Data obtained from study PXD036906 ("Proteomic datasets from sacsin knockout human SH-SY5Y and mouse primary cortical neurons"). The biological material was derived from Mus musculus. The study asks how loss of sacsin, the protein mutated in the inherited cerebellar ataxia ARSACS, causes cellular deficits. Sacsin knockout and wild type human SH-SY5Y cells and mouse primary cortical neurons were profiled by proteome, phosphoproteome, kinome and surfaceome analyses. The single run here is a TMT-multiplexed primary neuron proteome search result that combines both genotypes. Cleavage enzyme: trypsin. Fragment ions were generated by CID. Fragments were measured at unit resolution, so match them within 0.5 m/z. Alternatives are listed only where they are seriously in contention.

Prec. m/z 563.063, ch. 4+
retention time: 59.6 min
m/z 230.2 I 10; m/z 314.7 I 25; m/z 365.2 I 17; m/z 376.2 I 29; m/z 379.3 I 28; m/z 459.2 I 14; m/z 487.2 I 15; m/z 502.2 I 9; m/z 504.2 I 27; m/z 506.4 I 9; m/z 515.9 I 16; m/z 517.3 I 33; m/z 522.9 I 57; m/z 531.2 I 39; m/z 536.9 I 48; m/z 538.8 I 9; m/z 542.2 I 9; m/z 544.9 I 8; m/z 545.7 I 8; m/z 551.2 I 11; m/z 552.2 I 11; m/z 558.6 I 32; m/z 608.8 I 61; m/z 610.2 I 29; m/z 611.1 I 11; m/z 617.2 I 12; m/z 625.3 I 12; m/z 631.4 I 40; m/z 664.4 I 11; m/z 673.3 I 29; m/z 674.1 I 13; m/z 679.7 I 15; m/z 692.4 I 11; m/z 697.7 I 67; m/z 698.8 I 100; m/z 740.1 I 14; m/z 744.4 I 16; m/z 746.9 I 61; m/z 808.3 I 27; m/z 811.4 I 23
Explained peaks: 376.2 y1 | 504.2 y2 | 515.9 y6(2+) | 608.8 y8(2+) | 673.3 y9(2+) | 746.9 y10(2+) | 811.4 y11(2+) | 314.7 b3(2+) | 379.3 b4(2+) | 517.3 b6(2+) | 536.9 b7-H2O(2+) | 610.2 b8(2+) or b3-H2O | 558.6 p-H2O(4+)
Call: (+229.16)-RLEEFEGEREQLQK(+229.16)
Posterior probability: 0.99
Elemental formula: C92[13C]8H163N25[15N]2O31
Theoretical neutral mass: 2248.2217 Da
Matched intensity: 43%
Cleavages seen: 7 of 13
Source protein: Golgin subfamily A member 3 (Golga3, P55937)
Location: 669-682